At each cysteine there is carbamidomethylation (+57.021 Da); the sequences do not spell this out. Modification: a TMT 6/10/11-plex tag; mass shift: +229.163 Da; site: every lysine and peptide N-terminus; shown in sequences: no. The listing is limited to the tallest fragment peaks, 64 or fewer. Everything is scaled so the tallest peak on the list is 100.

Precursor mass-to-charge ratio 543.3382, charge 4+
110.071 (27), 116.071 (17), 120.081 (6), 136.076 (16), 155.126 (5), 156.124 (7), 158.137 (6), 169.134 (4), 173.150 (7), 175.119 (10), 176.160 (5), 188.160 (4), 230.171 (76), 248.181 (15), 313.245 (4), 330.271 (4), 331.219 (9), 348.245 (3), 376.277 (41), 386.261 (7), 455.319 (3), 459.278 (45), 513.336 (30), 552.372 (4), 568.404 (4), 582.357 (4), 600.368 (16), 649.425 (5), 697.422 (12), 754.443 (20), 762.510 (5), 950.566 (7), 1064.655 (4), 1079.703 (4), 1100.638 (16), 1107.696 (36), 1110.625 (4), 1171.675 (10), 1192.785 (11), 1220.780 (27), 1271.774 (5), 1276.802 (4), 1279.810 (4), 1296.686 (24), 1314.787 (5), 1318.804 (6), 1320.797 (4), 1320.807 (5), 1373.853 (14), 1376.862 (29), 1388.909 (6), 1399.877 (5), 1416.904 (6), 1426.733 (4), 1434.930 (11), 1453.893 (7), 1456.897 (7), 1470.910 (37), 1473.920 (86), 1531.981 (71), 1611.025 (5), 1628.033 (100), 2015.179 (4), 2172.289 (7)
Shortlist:
#1 TQPPPKLPVGPSHK, confident, 99%
Theoretical neutral mass: 2169.3242 Da | Precursor mass error: -0.3 ppm | Intensity explained: 49% | Backbone bonds with an ion: 9 of 13 | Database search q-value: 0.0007 | Protein match: NADH dehydrogenase [ubiquinone] 1 alpha subcomplex subunit 7 (NDUFA7, O95182) | Position in protein: 35-48 | Observed mass: 2169.324 Da
What each peak is: 376.277 (y1); 513.336 (y2); 600.368 (y3); 697.422 (y4); 754.443 (y5); 950.566 (y7); 331.219 (b1); 459.278 (b2); 1107.696 (b6); 1220.780 (b7); 1416.904 (b9); 1473.920 (b10); 582.357 (y3-H2O); 1399.877 (b9-NH3); 1456.897 (b10-NH3); 1079.703 (a6); 1192.785 (a7); 1388.909 (a9); 552.372 (int PPK); 568.404 (int PKL); 649.425 (int PPPK); 762.510 (int PPPKL); 110.071 (imm H); 230.171 (intact tag)

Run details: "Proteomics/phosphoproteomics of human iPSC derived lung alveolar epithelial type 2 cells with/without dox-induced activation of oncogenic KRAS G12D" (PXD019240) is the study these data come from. The sample was prepared from Homo sapiens. The sample: strain: iPSC line with NKX2-1 GFP and SFTPC tdTomato reporters; material: iPSC-derived alveolar epithelial type 2 cells; genotype: doxycycline-inducible KRAS G12D in AAVS1; extract: whole proteome; tmt mix: doxycycline vs vehicle. Digestion protease: trypsin. For these measurements the instrument was Q Exactive HF-X. These are deconvoluted peaks, so an ion of higher charge, the precursor included, can appear at its 1+ m/z.